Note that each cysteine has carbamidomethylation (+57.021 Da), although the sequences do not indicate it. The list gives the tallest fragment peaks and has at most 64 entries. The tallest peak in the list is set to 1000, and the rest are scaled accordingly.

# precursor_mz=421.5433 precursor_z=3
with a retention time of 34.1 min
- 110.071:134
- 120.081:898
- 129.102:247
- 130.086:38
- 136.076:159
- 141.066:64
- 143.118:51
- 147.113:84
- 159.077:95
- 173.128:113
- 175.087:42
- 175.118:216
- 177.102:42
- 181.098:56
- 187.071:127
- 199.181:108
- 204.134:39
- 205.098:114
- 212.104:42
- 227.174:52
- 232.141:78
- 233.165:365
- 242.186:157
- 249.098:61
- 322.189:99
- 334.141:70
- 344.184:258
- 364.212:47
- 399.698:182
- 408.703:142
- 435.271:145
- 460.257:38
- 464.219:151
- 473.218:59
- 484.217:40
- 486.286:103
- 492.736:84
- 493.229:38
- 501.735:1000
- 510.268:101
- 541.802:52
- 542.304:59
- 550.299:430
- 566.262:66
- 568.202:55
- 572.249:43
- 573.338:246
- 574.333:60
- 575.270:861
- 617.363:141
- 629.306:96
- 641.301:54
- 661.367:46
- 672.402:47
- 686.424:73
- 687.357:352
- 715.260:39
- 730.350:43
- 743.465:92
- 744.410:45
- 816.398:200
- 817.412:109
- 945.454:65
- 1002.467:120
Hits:
#1 IFGEEHDLFR: 0.99
Explained intensity: 68%; Bonds covered: 9 of 9; Observed mass: 1261.608 Da; Order taken from the database: none
Peak labels:
mz,ion
110.071,immonium H
120.081,immonium F
159.077,int. GE-CO
175.118,y1
177.102,int. FG-CO
187.071,int. GE
205.098,int. FG
233.165,a2
322.189,y2
334.141,int. FGE
344.184,y5^2+
399.698,y6-H2O^2+
408.703,y6^2+
435.271,y3
464.219,y7-H2O^2+
473.218,y7^2+
492.736,y8-H2O^2+
493.229,y8-NH3^2+
501.735,y8^2+
550.299,y4
566.262,y9-H2O^2+
575.270,y9^2+
687.357,y5
816.398,y6
945.454,y7
1002.467,y8

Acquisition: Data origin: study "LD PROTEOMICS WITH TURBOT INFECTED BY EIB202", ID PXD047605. Sample: Scophthalmus maximus. Experimental condition: material: liver lipid droplets; time: 48 hours post-injection; treatment: PBS injection (control). Digestion protease: trypsin. Acquisition: HCD on Q Exactive HF.